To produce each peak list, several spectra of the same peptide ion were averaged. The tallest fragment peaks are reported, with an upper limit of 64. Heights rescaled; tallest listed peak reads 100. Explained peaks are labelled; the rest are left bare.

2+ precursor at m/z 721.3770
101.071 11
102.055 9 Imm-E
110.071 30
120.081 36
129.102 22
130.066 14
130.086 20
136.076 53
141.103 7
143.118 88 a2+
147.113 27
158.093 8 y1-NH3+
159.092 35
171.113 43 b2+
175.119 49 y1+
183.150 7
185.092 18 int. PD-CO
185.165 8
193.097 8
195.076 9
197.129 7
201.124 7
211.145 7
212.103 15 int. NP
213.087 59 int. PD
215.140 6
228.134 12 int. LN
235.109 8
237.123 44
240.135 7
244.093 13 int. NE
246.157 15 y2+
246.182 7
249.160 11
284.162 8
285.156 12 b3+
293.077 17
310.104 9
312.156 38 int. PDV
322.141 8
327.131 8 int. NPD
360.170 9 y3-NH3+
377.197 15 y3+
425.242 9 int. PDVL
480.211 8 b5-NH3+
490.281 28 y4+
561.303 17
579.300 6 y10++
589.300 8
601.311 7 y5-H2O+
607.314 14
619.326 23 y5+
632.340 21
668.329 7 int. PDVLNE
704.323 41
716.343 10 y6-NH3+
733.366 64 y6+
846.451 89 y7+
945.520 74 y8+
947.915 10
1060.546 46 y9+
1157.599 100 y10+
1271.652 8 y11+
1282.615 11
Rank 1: GLNPDVLNELMAR - 0.99
Backbone bonds with an ion: 11 of 12; Order not shown by the fragments: G1-L2

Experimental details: Derived from Escherichia coli. Frag. method: HCD.